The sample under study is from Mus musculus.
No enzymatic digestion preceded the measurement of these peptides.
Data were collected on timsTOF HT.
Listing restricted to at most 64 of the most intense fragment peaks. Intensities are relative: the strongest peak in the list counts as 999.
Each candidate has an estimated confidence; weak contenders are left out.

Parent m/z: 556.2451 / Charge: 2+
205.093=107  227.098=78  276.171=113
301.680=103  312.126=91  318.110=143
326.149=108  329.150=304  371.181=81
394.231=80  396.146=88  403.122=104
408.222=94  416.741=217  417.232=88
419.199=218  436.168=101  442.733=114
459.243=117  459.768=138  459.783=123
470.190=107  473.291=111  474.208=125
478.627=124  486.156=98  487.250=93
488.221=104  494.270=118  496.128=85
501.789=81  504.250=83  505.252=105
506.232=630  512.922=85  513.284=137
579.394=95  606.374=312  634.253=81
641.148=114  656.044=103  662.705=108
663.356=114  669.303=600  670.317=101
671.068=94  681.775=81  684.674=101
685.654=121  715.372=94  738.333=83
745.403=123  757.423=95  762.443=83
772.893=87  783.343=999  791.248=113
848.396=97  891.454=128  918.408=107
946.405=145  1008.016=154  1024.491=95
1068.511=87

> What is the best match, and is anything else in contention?
1) RDFSYNYF 98%

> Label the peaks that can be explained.
329.150 -> y2 | 419.199 -> b3 | 506.232 -> b4 | 669.303 -> b5 | 783.343 -> b6 | 946.405 -> b7 | 488.221 -> b4-H2O | 326.149 -> b5-H2O^2 | 918.408 -> a7